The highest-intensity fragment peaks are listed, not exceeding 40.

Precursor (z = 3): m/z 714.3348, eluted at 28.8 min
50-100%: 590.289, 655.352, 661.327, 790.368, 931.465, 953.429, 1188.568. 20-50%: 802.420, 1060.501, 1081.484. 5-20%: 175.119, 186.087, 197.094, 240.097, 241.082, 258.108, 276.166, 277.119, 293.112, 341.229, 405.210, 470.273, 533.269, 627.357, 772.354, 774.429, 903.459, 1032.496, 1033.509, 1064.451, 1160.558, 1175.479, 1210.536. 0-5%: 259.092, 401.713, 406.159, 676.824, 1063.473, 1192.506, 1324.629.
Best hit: RIAEGQFEEQYEAGQETR
Assignment confidence: 99%
Other possibilities: n/a
Chemical formula: C90H137N27O34 | Intensity explained: 93% | Backbone bonds with an ion: 14 of 17 | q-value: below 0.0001 | From protein: DUF410 domain protein (SMACR_07550, A0A8S8ZUD2) | Location: 19-36 | Stretches of unproven order: R1-A3, G5-Q6
Ions assigned: y1+ (175.119) | int GQ (186.087) | int EQ-H2O (240.097) | int EE-H2O (241.082) | int EQ (258.108) | int EE (259.092) | y2+ (276.166) | int FE (277.119) | int YE (293.112) | b3+ (341.229) | b7++ (401.713) | y3+ (405.210) | int FEE (406.159) | b4+ (470.273) | y4+ (533.269) | y5+ (590.289) | a6+ (627.357) | b6+ (655.352) | y6+ (661.327) | y7-H2O+ (772.354) | a7+ (774.429) | y7+ (790.368) | b7+ (802.420) | b8+ (931.465) | y8+ (953.429) | b9+ (1060.501) | y9-H2O+ (1063.473) | y9-NH3+ (1064.451) | y9+ (1081.484) | b10+ (1188.568) | y10+ (1210.536)

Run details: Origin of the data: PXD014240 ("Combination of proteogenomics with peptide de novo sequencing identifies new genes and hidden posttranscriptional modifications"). The sample analysed here came from Sordaria macrospora. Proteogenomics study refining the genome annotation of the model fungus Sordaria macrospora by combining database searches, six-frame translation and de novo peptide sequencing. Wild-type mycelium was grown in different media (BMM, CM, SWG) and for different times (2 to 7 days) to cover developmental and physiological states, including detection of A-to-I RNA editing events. Sample details: strain: R19027 (wild type); genotype: wild type; genome: PRJNA391581; material: mycelium; time: 7 days; medium: BMM liquid medium; method: trypsin digestion, pH 8. The protease used was trypsin.